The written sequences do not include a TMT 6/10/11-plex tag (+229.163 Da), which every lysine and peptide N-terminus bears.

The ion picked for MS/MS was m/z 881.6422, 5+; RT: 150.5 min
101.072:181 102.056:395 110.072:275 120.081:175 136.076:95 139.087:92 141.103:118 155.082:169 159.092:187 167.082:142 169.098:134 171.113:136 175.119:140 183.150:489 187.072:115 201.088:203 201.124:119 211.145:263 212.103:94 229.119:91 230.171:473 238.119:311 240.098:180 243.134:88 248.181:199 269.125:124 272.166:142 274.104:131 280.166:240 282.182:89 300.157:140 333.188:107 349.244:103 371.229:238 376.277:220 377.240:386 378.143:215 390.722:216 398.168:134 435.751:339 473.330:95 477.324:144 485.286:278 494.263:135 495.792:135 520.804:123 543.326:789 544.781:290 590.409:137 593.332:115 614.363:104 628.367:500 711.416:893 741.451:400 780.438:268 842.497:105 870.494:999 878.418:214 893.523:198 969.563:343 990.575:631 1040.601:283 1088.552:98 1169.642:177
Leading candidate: FPPGLEVAEQSSGELGPGNEPAAHSLWDLTPLS[+79.9663]PAPLASR
Confidence: fairly confident
Formula: C191[13C]4H301N49[15N]O64P
Error: +1.5 ppm
Explained intensity: 81%
Bond coverage: 14 of 39
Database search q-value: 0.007
Protein's organism: Mus musculus
Precursor neutral mass: 4403.175 Da
Order not fixed by the main ion series: P2-G4, Q10-T30, P31-L32, P36-L37, A38-S39
What each peak is:
101.072 181 Q immonium
102.056 395 E immonium
110.072 275 H immonium
120.081 175 F immonium
136.076 95 ?
139.087 92 ?
141.103 118 PA-CO internal
155.082 169 PG internal
159.092 187 W immonium
167.082 142 ?
169.098 134 PA internal
171.113 136 GL internal
175.119 140 y1+
183.150 489 PL-CO internal
187.072 115 GE internal
201.088 203 AE internal
201.124 119 SL internal
211.145 263 PL internal
212.103 94 GPG internal
229.119 91 EV internal
230.171 473 whole tag
238.119 311 ?
240.098 180 ?
243.134 88 LE internal
248.181 199 ?
269.125 124 PGN internal
272.166 142 y5++
274.104 131 SGE internal
280.166 240 ?
282.182 89 APL internal
300.157 140 GLE internal
333.188 107 y3+
349.244 103 a1+
371.229 238 ?
376.277 220 ?
377.240 386 b1+
378.143 215 PLS[+79.9663] internal
390.722 216 y8-H3PO4++
398.168 134 PGNE internal
435.751 339 ?
473.330 95 ?
477.324 144 ?
485.286 278 ?
494.263 135 PPGLE internal
495.792 135 y10-H3PO4++
520.804 123 ?
543.326 789 y5+
544.781 290 y10++
590.409 137 ?
593.332 115 PPGLEV internal
614.363 104 y6+
628.367 500 b4+
711.416 893 y7+
741.451 400 b5+
780.438 268 y8-H3PO4+
842.497 105 a6+
870.494 999 b6+
878.418 214 y8+
893.523 198 y9-H3PO4+
969.563 343 b7+
990.575 631 y10-H3PO4+
1040.601 283 b8+
1088.552 98 y10+
1169.642 177 b9+

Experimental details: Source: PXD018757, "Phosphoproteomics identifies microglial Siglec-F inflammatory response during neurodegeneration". The analysed material came from Mus musculus. Sample details: method: TMT labelled, phosphopeptide enrichment, LC-MS/MS. Digested with trypsin. Note that fragmentation was by HCD.